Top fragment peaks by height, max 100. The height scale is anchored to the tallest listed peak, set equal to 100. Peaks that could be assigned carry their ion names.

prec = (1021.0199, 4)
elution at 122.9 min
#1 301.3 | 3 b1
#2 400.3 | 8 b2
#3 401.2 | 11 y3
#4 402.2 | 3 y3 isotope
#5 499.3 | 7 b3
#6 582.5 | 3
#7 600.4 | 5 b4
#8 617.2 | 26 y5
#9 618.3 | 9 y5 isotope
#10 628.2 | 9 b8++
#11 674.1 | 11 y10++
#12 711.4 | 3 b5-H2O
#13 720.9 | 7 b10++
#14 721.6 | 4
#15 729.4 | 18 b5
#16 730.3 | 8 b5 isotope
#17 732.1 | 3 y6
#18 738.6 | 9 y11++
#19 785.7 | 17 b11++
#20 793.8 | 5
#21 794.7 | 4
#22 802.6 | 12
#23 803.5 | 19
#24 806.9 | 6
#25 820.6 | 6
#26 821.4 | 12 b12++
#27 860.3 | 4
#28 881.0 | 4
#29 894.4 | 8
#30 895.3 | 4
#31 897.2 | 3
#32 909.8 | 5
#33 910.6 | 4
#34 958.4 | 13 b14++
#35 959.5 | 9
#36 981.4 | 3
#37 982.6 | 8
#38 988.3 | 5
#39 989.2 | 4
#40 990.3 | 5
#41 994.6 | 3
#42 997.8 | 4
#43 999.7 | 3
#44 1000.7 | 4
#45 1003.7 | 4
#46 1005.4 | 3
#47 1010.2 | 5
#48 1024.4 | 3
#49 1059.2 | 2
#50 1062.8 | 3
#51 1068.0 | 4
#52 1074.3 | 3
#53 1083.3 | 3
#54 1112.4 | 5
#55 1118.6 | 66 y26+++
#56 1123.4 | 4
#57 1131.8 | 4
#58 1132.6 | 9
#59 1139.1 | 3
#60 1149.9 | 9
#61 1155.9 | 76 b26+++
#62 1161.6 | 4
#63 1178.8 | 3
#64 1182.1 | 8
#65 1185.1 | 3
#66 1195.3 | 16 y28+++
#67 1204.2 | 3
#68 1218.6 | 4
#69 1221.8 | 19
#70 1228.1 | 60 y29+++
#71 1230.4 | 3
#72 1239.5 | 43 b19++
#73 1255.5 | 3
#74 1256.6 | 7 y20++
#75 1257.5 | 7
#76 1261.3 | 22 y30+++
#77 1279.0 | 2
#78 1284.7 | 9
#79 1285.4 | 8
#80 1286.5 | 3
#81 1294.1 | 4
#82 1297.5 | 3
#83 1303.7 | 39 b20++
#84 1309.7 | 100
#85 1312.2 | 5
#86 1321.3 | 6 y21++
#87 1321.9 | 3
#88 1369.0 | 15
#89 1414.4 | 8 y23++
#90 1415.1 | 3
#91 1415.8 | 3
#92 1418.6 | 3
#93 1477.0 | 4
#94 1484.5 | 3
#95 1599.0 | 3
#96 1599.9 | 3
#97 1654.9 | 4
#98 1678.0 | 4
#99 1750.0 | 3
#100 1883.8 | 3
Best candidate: [TMT6plex]-AVVTEPAK[TMT6plex]GEEAFQMSEVDEESGLK[TMT6plex]DSEPER
Confidence in the match: 99%
Chemical formula: C166[13C]12H285N40[15N]3O63S; Monoisotopic mass: 4080.0454 Da; Error: +1.3 ppm; Matched intensity: 54%; Backbone bonds with an ion: 16 of 30; From protein: Zinc finger protein 638 (ZNF638, Q14966); Protein positions: 1867-1897; Taxon: Homo sapiens; Order not fixed by the main ion series: P6-K8, G9-E10, F13-Q14, M15-D19, S22-K25, S27-E28, P29-R31

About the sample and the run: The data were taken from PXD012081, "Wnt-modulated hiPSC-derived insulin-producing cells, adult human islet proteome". The sample material stems from Homo sapiens. Enzyme used for proteolysis: trypsin. Acquisition details: instrument Orbitrap Fusion, fragmentation CID. Fragment masses are of low resolution, good to about 0.5 m/z.